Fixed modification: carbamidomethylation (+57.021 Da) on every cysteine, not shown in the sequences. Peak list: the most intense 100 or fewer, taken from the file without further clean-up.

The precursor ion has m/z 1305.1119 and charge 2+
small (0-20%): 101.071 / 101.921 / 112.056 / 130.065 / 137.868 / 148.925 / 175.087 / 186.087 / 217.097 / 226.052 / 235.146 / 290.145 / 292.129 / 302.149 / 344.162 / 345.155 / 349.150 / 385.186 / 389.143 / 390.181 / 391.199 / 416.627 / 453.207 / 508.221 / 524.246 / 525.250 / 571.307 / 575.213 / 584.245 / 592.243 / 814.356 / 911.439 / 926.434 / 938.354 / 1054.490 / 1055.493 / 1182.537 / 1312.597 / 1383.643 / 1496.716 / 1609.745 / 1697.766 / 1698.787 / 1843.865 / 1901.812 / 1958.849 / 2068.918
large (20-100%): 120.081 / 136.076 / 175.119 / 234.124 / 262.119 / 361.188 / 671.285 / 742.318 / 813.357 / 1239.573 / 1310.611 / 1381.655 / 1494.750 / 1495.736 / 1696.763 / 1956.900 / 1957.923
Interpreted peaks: 175.12 [y1], 290.15 [y2], 453.21 [y3], 584.25 [y4], 671.29 [y5], 742.32 [y6], 813.36 [y7], 926.43 [y8], 1054.49 [y9], 1182.54 [y10], 1239.57 [y11], 1310.61 [y12], 1381.66 [y13], 1494.75 [y14], 1609.75 [y15], 1696.76 [y16], 1843.87 [y17], 262.12 [b2], 361.19 [b3], 524.25 [b4], 2068.92 [y20-NH3], 344.16 [b3-NH3], 234.12 [a2], 186.09 [int QG], 292.13 [int YQ], 349.15 [int YQG], 391.20 [int VYQ], 101.07 [imm Q], 120.08 [imm F], 136.08 [imm Y], 525.25 [b4 iso1], 814.36 [y7 iso1], 1055.49 [y9 iso1], 1697.77 [y16 iso1]
Potential peptides:
  NFVYQGGFSDIAAGQQIAASMYDR (prob. 99%)
Modifications: none; Formula: C115H169N31O37S; Matched intensity: 81%; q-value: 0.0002; Protein match: Membrane lipoprotein TmpC (TPE_1411, S6A3W3); Protein positions: 203-226; Measured neutral mass: 2608.209 Da; Residues whose order the peaks leave open: N1-F2, Q5-G7

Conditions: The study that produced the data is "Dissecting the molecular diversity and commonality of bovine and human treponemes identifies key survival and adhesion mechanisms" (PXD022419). Protein cleavage by trypsin. Instrument = Q Exactive.